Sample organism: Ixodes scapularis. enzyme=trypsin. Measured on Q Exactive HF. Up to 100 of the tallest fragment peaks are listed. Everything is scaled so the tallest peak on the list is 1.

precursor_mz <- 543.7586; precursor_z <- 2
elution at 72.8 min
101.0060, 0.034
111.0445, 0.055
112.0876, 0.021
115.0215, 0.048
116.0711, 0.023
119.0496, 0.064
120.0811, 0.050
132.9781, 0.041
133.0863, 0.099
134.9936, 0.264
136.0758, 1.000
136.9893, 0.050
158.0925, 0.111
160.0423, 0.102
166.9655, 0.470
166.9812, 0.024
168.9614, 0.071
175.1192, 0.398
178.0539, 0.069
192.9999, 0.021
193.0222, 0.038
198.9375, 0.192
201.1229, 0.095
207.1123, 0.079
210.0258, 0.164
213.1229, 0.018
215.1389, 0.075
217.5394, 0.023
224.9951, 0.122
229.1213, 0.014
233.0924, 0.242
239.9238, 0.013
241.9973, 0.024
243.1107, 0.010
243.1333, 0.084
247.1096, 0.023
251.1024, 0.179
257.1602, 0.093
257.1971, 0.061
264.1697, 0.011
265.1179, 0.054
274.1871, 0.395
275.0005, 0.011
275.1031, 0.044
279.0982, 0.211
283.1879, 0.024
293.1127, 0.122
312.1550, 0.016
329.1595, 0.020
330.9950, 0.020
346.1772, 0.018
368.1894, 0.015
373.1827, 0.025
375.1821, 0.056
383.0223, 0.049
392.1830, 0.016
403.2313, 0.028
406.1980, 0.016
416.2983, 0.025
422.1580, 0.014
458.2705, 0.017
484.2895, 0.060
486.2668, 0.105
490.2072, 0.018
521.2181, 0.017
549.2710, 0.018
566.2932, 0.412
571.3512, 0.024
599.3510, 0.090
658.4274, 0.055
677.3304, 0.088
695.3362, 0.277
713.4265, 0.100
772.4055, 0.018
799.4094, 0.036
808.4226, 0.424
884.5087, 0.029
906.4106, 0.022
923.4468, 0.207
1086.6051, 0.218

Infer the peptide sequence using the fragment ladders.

The neutral mass is 1085.503 Da for the 2+ precursor at m/z 543.7586.

y ions in order from the C-terminus, measured from water plus a proton (19.018):
y1 175.1192: +156.1014 = R
y2 274.1871: +99.0679 = V
y3 403.2313: +129.0442 = E
y4 566.2932: +163.0619 = Y
y5 695.3362: +129.0430 = E
y6 808.4226: +113.0864 = L/I
y7 923.4468: +115.0242 = D
Last y ion to MH+: 163.06 = Y

b fragments, read from the N-terminus, starting with one proton (1.007):
b2 279.0982: +278.0909 = a gap that may be D + Y, or F + M, or M + M(+15.99) (this step gives no order)
b3 392.1830: +113.0848 = L/I

The peptide matched here is YDLEYEVR; its mass is calculated as 1085.503 Da. The steps do not tell L from I, so the letters chosen there are not shown by the ladders.

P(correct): 99%
Peak labels: y1 +R at 175.1192, y2 +V at 274.1871, y3 +E at 403.2313, y4 +Y at 566.2932, y5 +E at 695.3362, y6 +L at 808.4226, y7 +D at 923.4468, b2 +YD at 279.0982, b3 +L at 392.1830, y1-17 at 158.0925, y2-17 at 257.1602, y4-17 at 549.2710, y5-18 at 677.3304, a2 at 251.1024, int. LE-28 at 215.1389, int. LE at 243.1333, int. EY-28 at 265.1179, int. EY-18 at 275.1031, int. EY at 293.1127, int. LEY at 406.1980, int. EYE at 422.1580, imm(R-17) at 112.0876, imm(Y) at 136.0758